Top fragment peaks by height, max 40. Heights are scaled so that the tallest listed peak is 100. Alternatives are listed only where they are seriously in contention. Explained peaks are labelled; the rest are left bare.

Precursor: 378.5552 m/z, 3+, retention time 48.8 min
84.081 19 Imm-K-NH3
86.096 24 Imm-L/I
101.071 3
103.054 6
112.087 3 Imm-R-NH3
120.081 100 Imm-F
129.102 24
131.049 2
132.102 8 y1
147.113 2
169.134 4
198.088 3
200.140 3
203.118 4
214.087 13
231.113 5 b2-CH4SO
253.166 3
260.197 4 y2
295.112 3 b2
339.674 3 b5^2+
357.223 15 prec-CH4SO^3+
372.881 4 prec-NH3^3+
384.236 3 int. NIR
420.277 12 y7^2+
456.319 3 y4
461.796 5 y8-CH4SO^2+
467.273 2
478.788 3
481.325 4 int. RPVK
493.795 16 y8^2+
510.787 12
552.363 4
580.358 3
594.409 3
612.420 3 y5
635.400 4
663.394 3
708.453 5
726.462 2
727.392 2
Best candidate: FM(ox)NIRPVKL
Match probability: 0.99
PTMs: oxidation on M2
Theoretical neutral mass: 1132.6427 Da
Error: +1.0 ppm
Backbone bonds with an ion: 6 of 8
Protein: 2'-5'-oligoadenylate synthase 3 (OAS3, Q9Y6K5)
Precursor neutral mass: 1132.644 Da

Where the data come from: Sample source (organism): Homo sapiens. Recorded for this sample: run type: fraction series; strain: SK-N-MC expressing HLA-A*02:01; material: cells; health: Ewing sarcoma; treatment: interferon gamma; dose: 100 IU/mL; time: 24 h; extract: HLA class I peptides (bb7.2 immunoprecipitation); fraction: 4. No digest: the peptides were measured without adding a protease. Peptides were fragmented with HCD and the spectra were recorded on Orbitrap Fusion.